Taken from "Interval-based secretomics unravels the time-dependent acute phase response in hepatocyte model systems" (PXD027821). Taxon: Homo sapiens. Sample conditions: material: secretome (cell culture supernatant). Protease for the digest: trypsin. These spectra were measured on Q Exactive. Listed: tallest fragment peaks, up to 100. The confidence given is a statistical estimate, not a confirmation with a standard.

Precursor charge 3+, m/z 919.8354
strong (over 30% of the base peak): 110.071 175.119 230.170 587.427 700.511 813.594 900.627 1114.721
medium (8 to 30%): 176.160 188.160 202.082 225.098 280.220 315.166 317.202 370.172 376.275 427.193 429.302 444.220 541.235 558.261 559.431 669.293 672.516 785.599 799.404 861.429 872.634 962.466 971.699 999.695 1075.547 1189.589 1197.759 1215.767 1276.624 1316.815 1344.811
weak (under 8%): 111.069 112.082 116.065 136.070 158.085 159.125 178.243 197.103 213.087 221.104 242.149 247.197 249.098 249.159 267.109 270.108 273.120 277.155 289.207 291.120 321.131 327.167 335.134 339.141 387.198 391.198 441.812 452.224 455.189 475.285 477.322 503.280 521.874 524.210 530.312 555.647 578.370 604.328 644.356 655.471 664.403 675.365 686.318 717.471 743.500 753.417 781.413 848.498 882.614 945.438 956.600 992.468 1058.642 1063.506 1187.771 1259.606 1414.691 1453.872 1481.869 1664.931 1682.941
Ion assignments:
mz,ion
110.071,imm(H)
175.119,y1
197.103,int(HS-CO)
202.082,int(SN)
213.087,int(PD)
225.098,int(HS)
230.170,tag ion
242.149,int(LQ)
249.098,int(EH-H2O)
249.159,int(IY-CO)
267.109,int(EH)
270.108,int(GPD)
273.120,y2-NH3
277.155,int(IY)
315.166,int(SNI)
321.131,int(HSN-H2O)
339.141,int(HSN)
370.172,y3-NH3
387.198,y3
391.198,y7-H2O++
427.193,y4-NH3
441.812,b4-H2O++
444.220,y4
452.224,int(HSNI)
455.189,int(TEHS)
541.235,y5-NH3
558.261,y5
559.431,a1
587.427,b1
669.293,y6-NH3
672.516,a2
686.318,y6
700.511,b2
785.599,a3
799.404,y7
813.594,b3
872.634,a4
882.614,b4-H2O
900.627,b4
945.438,y8-NH3
962.466,y8
971.699,a5
999.695,b5
1075.547,y9
1114.721,b6
1187.771,a7
1189.589,y10
1197.759,b7-H2O
1215.767,b7
1259.606,y11-NH3
1276.624,y11
1316.815,a8
1344.811,b8
1453.872,a9
1481.869,b9
1664.931,b11-H2O
1682.941,b11
Sequence: [TMT6plex]-K[TMT6plex]LISVDTEHSNIYLQNGPDR 99%
Formula: C115[13C]8H199N31[15N]2O38; Monoisotopic mass: 2756.4863 Da; Explained intensity: 78%; Backbone bonds with an ion: 18 of 19; Protein's organism: Homo sapiens; Stretches of unproven order: P18-D19